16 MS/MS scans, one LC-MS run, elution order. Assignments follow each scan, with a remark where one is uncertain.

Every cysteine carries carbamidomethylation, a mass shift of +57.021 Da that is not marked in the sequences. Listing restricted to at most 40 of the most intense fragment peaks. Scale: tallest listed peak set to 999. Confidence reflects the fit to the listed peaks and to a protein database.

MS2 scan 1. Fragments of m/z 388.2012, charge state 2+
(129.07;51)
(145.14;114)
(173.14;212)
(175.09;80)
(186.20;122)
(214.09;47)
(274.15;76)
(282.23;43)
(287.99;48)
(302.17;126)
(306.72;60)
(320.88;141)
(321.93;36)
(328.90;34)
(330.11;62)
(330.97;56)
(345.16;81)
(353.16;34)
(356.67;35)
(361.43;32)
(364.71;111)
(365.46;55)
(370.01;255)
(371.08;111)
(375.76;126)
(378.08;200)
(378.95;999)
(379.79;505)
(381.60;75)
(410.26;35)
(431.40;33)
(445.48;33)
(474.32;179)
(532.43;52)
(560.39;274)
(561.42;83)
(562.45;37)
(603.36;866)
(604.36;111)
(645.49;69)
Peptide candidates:
- TAEEAVR - 0.98
Calculated mass: 774.3872 Da; Intensity explained: 49%; Measured neutral mass: 774.388 Da
Peak labels: 145.14 (a2) | 173.14 (b2) | 175.09 (y1) | 302.17 (b3) | 345.16 (y3) | 378.95 (p-H2O++) | 474.32 (y4) | 603.36 (y5) | 604.36 (y5 iso1)

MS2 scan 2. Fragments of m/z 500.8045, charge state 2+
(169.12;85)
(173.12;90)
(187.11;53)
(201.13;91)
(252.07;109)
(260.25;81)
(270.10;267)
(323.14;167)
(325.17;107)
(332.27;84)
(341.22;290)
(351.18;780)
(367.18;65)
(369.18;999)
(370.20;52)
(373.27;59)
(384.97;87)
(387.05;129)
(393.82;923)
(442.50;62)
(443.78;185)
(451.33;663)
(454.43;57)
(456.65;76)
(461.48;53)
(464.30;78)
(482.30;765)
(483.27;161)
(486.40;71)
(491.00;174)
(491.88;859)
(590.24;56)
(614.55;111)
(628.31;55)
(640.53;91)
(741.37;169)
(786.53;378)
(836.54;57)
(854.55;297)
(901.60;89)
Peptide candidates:
- VDGDKIILK - 0.99
Calculated mass: 999.5964 Da; Intensity explained: 56%; Measured neutral mass: 999.594 Da
Peak labels: 187.11 (a2) | 260.25 (y2) | 369.18 (b4-H2O) | 373.27 (y3) | 384.97 (y7-H2O++) | 387.05 (b4) | 393.82 (y7++) | 451.33 (y8++) | 486.40 (y4) | 491.88 (p-H2O++) | 614.55 (y5) | 628.31 (b6) | 741.37 (b7) | 786.53 (y7) | 836.54 (b8-H2O) | 854.55 (b8) | 901.60 (y8)

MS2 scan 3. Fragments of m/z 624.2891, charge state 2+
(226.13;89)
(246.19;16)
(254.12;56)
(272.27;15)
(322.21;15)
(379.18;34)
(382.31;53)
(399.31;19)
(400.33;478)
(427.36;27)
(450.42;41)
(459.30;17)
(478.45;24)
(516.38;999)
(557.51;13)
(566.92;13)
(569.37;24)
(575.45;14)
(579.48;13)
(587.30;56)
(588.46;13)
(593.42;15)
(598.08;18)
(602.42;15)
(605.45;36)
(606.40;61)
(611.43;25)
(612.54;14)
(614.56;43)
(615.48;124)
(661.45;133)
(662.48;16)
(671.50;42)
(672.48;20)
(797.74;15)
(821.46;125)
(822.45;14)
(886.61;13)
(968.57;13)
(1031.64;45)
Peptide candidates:
- DTPLCPLCGSK - 0.99
Calculated mass: 1246.5686 Da; Intensity explained: 56%; Measured neutral mass: 1246.564 Da
Peak labels: 427.36 (b4) | 516.38 (y9++) | 569.37 (b5-H2O) | 587.30 (b5) | 588.46 (b5 iso1) | 615.48 (p-H2O++) | 661.45 (y6) | 662.48 (y6 iso1) | 821.46 (y7) | 822.45 (y7 iso1) | 1031.64 (y9)

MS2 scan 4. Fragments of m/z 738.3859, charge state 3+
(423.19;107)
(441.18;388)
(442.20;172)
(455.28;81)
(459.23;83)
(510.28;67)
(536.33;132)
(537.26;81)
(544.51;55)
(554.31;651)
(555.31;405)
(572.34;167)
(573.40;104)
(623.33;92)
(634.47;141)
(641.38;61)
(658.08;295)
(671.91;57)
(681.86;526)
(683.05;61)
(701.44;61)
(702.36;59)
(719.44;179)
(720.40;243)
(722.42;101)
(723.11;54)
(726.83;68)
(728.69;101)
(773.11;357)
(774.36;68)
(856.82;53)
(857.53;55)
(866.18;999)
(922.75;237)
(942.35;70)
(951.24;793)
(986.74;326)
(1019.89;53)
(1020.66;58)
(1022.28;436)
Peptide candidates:
- GLAAGLWTENVKQAHYIADR - 0.99
Calculated mass: 2212.1389 Da; Intensity explained: 61%; Measured neutral mass: 2212.136 Da
Peak labels: 423.19 (y7++) | 455.28 (a6) | 634.47 (y16+++) | 641.38 (a7) | 658.08 (y11++) | 681.86 (y18+++) | 719.44 (y19+++) | 720.40 (b14++) | 722.42 (y12++) | 773.11 (y13++) | 866.18 (y14++) | 922.75 (y15++) | 951.24 (y16++) | 986.74 (y17++) | 1019.89 (b19++) | 1022.28 (y18++)

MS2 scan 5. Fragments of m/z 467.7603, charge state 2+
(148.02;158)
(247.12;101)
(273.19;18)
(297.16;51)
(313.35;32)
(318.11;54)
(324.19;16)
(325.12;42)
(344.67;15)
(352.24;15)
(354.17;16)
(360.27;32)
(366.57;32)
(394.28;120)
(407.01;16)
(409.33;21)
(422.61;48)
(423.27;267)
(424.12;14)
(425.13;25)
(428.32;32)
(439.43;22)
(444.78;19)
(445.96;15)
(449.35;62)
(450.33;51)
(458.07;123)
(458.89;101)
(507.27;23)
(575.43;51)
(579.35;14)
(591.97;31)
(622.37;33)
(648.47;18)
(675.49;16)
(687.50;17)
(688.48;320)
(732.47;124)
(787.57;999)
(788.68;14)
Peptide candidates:
- KAIDFLVE - 0.90
Calculated mass: 933.5171 Da; Intensity explained: 60%; Measured neutral mass: 933.506 Da
Peak labels: 148.02 (y1) | 247.12 (y2) | 313.35 (b3) | 360.27 (y3) | 394.28 (b7++) | 428.32 (b4) | 507.27 (y4) | 575.43 (b5) | 622.37 (y5) | 688.48 (b6) | 787.57 (b7) | 788.68 (b7 iso1)

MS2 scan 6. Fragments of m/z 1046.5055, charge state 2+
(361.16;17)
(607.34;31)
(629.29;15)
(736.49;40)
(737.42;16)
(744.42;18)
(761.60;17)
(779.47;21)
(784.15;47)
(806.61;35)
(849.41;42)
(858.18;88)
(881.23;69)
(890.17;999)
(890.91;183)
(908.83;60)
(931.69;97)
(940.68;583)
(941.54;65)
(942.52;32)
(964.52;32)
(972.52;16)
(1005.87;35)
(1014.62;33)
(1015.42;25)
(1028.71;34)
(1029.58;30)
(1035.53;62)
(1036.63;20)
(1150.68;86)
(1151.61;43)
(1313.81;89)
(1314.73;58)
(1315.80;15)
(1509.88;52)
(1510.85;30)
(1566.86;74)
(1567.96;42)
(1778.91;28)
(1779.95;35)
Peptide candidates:
- IVTPDGPVYDADIEM[Oxidation]VSVR - 0.99
Calculated mass: 2091.0194 Da; Intensity explained: 79%; Measured neutral mass: 2090.996 Da
Peak labels: 607.34 (y5) | 736.49 (y6) | 737.42 (y6 iso1) | 761.60 (b8-H2O) | 779.47 (b8) | 784.15 (y14++) | 849.41 (y7) | 881.23 (y16-H2O++) | 890.17 (y16++) | 931.69 (y17-H2O++) | 940.68 (y17++) | 964.52 (y8) | 1035.53 (y9) | 1036.63 (y9 iso1) | 1150.68 (y10) | 1151.61 (y10 iso1) | 1313.81 (y11) | 1314.73 (y11 iso1) | 1509.88 (y13) | 1510.85 (y13 iso1) | 1566.86 (y14) | 1567.96 (y14 iso1) | 1778.91 (y16) | 1779.95 (y16 iso1)

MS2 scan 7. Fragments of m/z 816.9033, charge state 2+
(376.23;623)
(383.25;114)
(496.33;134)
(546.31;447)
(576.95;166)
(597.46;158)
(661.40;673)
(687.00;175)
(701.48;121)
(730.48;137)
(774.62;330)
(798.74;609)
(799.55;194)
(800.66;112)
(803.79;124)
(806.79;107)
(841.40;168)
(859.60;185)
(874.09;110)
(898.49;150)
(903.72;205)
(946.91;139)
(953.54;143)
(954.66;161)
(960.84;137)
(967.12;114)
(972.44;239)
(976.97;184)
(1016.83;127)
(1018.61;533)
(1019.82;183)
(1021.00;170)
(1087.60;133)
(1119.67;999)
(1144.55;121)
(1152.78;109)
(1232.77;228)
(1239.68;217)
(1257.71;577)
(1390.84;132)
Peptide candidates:
- EISALTDEIDGISNR - 0.99
Calculated mass: 1631.8002 Da; Intensity explained: 67%; Measured neutral mass: 1631.792 Da
Peak labels: 376.23 (y3) | 383.25 (b4-H2O) | 496.33 (b5-H2O) | 546.31 (y5) | 597.46 (b6-H2O) | 661.40 (y6) | 730.48 (b7) | 774.62 (y7) | 841.40 (b8-H2O) | 859.60 (b8) | 903.72 (y8) | 954.66 (b9-H2O) | 972.44 (b9) | 1018.61 (y9) | 1087.60 (b10) | 1119.67 (y10) | 1144.55 (b11) | 1232.77 (y11) | 1239.68 (b12-H2O) | 1257.71 (b12) | 1390.84 (y13)

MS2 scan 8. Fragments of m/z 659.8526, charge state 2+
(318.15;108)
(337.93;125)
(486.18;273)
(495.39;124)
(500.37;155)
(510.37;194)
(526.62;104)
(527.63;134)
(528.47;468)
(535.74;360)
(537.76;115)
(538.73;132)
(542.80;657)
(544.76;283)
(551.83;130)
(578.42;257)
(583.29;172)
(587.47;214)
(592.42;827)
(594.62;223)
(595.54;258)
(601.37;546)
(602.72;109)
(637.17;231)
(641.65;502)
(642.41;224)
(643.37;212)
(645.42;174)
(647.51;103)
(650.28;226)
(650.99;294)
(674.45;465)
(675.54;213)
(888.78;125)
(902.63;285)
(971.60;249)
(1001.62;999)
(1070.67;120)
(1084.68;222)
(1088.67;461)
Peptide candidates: none found
Measured neutral mass: 1317.691 Da

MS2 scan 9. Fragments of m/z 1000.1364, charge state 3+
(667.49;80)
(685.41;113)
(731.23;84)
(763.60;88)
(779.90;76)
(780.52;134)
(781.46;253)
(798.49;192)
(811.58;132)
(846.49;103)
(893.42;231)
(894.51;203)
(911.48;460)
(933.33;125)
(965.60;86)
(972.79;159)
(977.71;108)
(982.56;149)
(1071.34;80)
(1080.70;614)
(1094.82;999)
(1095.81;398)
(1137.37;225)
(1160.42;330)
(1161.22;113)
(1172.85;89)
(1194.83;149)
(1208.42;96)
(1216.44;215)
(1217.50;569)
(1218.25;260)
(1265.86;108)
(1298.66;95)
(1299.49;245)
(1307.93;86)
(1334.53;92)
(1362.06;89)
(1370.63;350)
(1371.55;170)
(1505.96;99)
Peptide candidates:
- MAEAYNMPVENIKQ[Deamidated]AIGSTDAMKEDLK - 0.45
- MAEAYNMPVEN[Deamidated]IKQAIGSTDAMKEDLK - 0.40
Positional isomers that this scan does not fully resolve.
Measured neutral mass: 2997.387 Da
Peak labels (best match): 763.60 (y6) | 811.58 (b7) | 846.49 (b15++) | 1094.82 (y20++) | 1160.42 (y21++) | 1194.83 (y11) | 1208.42 (y22-H2O++) | 1217.50 (y22++) | 1298.66 (y23++) | 1307.93 (y12) | 1334.53 (y24++)

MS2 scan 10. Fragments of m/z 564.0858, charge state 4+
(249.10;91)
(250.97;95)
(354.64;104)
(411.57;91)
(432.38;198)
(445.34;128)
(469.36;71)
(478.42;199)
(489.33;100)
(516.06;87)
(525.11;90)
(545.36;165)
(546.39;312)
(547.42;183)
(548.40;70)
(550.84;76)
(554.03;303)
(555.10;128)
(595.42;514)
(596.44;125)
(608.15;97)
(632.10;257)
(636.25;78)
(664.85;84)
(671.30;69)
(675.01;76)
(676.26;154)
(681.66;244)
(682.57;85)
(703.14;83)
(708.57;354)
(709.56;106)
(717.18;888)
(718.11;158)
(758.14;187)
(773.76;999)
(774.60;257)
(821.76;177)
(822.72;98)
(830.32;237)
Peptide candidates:
- DLNKPLPVEKQVAILYALTK - 0.90
Calculated mass: 2252.3144 Da; Intensity explained: 57%; Measured neutral mass: 2252.314 Da
Peak labels: 411.57 (y7++) | 432.38 (y4) | 554.03 (b15+++) | 595.42 (y5) | 596.44 (y5 iso1) | 632.10 (b11++ or b17+++) | 681.66 (b12++ or b6) | 708.57 (y6) | 709.56 (y6 iso1) | 717.18 (b13++) | 773.76 (b14++) | 821.76 (y7 or b15-NH3++) | 830.32 (b15++)

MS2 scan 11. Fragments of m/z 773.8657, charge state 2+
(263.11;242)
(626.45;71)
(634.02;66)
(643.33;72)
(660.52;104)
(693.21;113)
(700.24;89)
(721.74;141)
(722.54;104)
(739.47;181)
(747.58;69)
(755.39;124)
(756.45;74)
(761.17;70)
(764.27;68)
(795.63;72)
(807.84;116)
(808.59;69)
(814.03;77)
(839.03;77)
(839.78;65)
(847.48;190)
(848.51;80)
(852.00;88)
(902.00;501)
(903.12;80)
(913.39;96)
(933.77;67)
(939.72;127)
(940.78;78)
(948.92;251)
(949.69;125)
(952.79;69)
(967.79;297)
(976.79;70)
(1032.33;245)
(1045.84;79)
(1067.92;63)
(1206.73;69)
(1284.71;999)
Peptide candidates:
- DGKPIDISDDDLPF - 0.75
Measured neutral mass: 1545.717 Da
Peak labels: 263.11 (y2) | 626.45 (b6) | 739.47 (b7) | 1284.71 (b12)

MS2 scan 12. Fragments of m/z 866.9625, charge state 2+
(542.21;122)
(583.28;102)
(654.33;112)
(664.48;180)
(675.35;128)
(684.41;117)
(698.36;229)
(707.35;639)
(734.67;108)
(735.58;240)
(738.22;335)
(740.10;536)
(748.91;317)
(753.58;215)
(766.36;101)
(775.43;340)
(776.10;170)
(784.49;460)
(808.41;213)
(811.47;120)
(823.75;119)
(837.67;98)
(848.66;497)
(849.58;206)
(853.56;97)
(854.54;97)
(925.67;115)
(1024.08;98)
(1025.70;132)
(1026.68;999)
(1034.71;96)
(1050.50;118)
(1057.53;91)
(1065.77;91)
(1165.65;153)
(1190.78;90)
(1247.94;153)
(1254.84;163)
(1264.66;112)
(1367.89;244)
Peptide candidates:
- ILEIVDKNTPMLEAF - 0.99
Calculated mass: 1731.9117 Da; Intensity explained: 44%; Measured neutral mass: 1731.910 Da
Peak labels: 583.28 (y10++) | 707.35 (y6) | 748.91 (b13++) | 784.49 (b14++) | 808.41 (y7) | 811.47 (b7) | 925.67 (b8) | 1026.68 (b9) | 1050.50 (y9) | 1165.65 (y10) | 1254.84 (b11) | 1264.66 (y11) | 1367.89 (b12)

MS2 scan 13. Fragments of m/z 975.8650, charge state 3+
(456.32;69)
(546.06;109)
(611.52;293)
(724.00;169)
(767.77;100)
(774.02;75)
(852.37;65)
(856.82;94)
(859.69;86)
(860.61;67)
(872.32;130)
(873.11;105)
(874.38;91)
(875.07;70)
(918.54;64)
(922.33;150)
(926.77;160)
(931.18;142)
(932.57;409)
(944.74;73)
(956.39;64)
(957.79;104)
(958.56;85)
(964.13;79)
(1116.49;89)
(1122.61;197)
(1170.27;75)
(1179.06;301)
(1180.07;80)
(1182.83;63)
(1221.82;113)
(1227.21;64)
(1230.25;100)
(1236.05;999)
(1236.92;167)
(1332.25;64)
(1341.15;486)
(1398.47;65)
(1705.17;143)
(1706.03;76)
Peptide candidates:
- KLEELGVHAIMPGASPIGSGQGILNPLNL - 0.90
Calculated mass: 2924.5794 Da; Intensity explained: 62%; Measured neutral mass: 2924.573 Da
Peak labels: 456.32 (y4) | 546.06 (b10++) | 611.52 (b11++) | 724.00 (b14++) | 767.77 (b15++) | 856.82 (b26+++) | 872.32 (b17++) | 932.57 (b28+++) | 944.74 (b19++) | 964.13 (b20-H2O++) | 1179.06 (b24++) | 1182.83 (y12) | 1221.82 (b11) | 1236.05 (b25++) | 1341.15 (b27++) | 1705.17 (y18) | 1706.03 (y18 iso1)

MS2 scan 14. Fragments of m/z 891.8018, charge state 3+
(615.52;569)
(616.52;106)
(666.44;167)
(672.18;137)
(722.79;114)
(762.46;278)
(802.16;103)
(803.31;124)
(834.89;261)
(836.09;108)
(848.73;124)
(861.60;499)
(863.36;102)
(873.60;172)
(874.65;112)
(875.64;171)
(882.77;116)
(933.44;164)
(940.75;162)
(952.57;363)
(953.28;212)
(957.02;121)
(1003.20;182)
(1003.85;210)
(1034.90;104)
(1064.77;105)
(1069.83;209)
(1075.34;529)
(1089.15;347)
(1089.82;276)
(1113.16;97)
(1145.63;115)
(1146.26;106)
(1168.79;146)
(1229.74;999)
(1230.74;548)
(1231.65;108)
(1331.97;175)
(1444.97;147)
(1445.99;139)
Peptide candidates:
- VQ[Deamidated]KELDILEVYLPEQLSEEELR - 0.80
Measured neutral mass: 2672.384 Da
Peak labels: 615.52 (y10++) | 666.44 (b11++) | 672.18 (y11++) | 762.46 (y6) | 803.31 (y13++) | 875.64 (y7) | 940.75 (b8) | 1003.85 (y8) | 1064.77 (b18++) | 1069.83 (b9) | 1168.79 (b10) | 1229.74 (y10) | 1230.74 (y10 iso1) | 1331.97 (b11) | 1444.97 (b12) | 1445.99 (b12 iso1)

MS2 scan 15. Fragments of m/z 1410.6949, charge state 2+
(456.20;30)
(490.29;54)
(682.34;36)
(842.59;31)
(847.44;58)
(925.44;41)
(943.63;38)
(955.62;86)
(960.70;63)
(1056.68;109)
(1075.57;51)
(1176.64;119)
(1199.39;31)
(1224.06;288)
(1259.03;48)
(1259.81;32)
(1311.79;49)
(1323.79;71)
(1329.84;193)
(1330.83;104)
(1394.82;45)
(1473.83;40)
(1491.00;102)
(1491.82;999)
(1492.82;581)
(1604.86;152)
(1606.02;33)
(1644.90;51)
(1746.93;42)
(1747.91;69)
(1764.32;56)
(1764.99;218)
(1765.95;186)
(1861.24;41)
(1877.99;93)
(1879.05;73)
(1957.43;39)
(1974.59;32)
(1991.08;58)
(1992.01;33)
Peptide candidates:
- GFVAPSGVDLICIPAFTDIQ[Deamidated]IDGEER - 0.90
Calculated mass: 2819.3688 Da; Intensity explained: 87%; Measured neutral mass: 2819.375 Da
Peak labels: 490.29 (y4) | 847.44 (y7) | 925.44 (b10-H2O) | 943.63 (b10) | 960.70 (y8) | 1056.68 (b11) | 1075.57 (y9) | 1176.64 (y10) | 1224.06 (y22++) | 1311.79 (b13-H2O) | 1323.79 (y11) | 1329.84 (b13) | 1330.83 (b13 iso1) | 1394.82 (y12) | 1473.83 (y13-H2O) | 1491.82 (y13) | 1492.82 (y13 iso1) | 1604.86 (y14) | 1606.02 (y14 iso1) | 1644.90 (b16) | 1746.93 (y15-H2O) | 1747.91 (y15-NH3) | 1764.99 (y15) | 1765.95 (y15 iso1) | 1877.99 (y16) | 1879.05 (y16 iso1) | 1991.08 (y17) | 1992.01 (y17 iso1)

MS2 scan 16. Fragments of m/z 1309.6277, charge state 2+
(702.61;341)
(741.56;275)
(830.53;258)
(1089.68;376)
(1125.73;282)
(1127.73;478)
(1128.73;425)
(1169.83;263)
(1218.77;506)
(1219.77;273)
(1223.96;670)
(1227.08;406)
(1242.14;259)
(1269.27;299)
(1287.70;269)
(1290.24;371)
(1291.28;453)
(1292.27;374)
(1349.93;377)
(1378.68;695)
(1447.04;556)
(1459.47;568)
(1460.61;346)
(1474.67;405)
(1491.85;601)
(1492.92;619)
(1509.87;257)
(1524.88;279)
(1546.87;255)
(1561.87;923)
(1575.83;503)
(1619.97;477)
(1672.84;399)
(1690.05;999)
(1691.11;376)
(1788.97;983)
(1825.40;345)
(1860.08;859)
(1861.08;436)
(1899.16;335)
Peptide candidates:
- GLGSDTDIAVQDDIEEEESLDIVR - 0.90
Calculated mass: 2617.2243 Da; Intensity explained: 41%; Measured neutral mass: 2617.241 Da
Peak labels: 702.61 (y6) | 741.56 (b8-H2O) | 830.53 (b9) | 1089.68 (y9) | 1218.77 (y10) | 1219.77 (y10 iso1) | 1287.70 (b13) | 1447.04 (y12) | 1561.87 (y13) | 1690.05 (y14) | 1691.11 (y14 iso1) | 1788.97 (y15) | 1860.08 (y16) | 1861.08 (y16 iso1)

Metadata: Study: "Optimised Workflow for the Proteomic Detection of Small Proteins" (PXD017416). This one is from Bacillus subtilis subsp. subtilis str. 168. Conditions of this sample: strain: 168 trp+; material: cells (intracellular proteins); extract: Arg-C digest; method: LTQ Orbitrap Elite, CID. The experiment used CID for fragmentation. Expect fragment mass errors of up to 0.5 m/z.